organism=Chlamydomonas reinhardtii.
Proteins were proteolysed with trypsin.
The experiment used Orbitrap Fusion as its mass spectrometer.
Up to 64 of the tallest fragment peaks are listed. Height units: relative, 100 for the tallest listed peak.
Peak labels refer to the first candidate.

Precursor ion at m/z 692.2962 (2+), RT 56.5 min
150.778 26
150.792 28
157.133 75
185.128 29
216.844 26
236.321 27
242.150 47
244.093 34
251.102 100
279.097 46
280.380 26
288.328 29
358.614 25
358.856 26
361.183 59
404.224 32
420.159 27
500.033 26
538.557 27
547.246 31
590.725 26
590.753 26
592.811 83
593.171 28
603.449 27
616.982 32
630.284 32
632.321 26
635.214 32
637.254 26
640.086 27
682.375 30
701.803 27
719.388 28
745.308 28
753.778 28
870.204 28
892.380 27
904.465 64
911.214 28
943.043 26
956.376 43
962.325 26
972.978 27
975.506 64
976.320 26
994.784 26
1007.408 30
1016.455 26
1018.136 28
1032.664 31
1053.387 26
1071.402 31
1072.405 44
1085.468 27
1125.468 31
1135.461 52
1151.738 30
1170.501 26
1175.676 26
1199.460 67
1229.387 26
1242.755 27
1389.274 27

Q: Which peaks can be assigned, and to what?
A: 361.183 [y3], 547.246 [y5], 956.376 [y8], 1071.402 [y9], 1199.460 [y11], 185.128 [b2], 242.150 [b3], 630.284 [y6-64], 745.308 [y7-64], 892.380 [y8-64], 1007.408 [y9-64], 1053.387 [y9-18], 1135.461 [y11-64], 157.133 [a2]

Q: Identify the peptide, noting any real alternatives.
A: ALGADFDM[Oxidation]ADGER
Probability: 99%

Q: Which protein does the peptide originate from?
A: Coatomer subunit beta' (CHLRE_02g118500v5, A8JGS8), residues 329 to 341.

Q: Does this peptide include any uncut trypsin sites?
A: Count: 0.

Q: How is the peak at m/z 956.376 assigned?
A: The ion y8 accounts for m/z 956.376: the last 8 residues (FDMADGER), charge 1+.